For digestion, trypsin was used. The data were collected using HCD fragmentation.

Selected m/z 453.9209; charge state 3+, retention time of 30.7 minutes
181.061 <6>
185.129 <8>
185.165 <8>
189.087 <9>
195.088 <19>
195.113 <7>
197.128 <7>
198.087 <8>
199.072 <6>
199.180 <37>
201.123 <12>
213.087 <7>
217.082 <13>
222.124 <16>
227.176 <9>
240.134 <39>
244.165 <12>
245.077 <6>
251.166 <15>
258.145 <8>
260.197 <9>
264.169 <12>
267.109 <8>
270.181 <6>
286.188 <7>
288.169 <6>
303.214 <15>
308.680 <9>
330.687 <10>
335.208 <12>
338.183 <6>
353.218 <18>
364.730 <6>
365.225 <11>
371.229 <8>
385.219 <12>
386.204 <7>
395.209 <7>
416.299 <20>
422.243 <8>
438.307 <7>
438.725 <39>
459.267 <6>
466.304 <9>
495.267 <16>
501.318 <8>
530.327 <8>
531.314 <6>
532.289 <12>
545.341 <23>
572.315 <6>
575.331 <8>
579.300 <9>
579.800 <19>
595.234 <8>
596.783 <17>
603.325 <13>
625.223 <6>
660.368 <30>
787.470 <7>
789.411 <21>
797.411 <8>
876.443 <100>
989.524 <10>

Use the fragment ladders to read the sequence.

The neutral mass of the precursor (m/z 453.9209, 3+) is 1358.741 Da.

Beginning at water plus a proton (19.018), read the y ions from the C-terminus:
y2 303.214: +284.196 = a gap consistent with K + R
y3 416.299: +113.085 = L/I
y4 545.341: +129.042 = E
y5 660.368: +115.027 = D
y6 789.411: +129.043 = E
y7 876.443: +87.032 = S
y8 989.524: +113.081 = L/I
Taking the last y ion from MH+ leaves 370.22 = residues not identified by this step

b series (read from the N-terminus; start 1.007, a proton):
b2 258.145: +257.138 = a gap consistent with E + K, or R + T
b3 371.229: +113.084 = L/I

So far the sequence reads <gap 257.138>LLSEDEL<gap 284.196>, with masses in place of the unread parts. I and L are not distinguished.

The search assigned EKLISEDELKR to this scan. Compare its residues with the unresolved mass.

257.138 = EK (calculated 257.138)
284.196 = KR (calculated 284.196)
Calculated mass 1358.741 Da; observed 1358.741 Da.

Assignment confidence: 0.99
Ion assignments: 876.443 is y7, 240.134 is b2-H2O, 438.725 is y7 2+, 199.180 is int. LI-CO, 660.368 is y5, 545.341 is y4, 789.411 is y6, 416.299 is y3, 353.218 is b3-H2O, 495.267 is y8 2+, 303.214 is y2, 217.082 is int. SE, 264.169 is y4-H2O 2+, 201.123 is int. IS, 330.687 is y5 2+, 989.524 is y8, 227.176 is int. LI, 189.087 is int. SE-CO, 466.304 is b4-H2O, 371.229 is b3, 258.145 is b2, 797.411 is b7-H2O, 386.204 is y6-H2O 2+, 395.209 is y6 2+, 286.188 is y2-NH3, 199.072 is int. SE-H2O, 245.077 is int. ED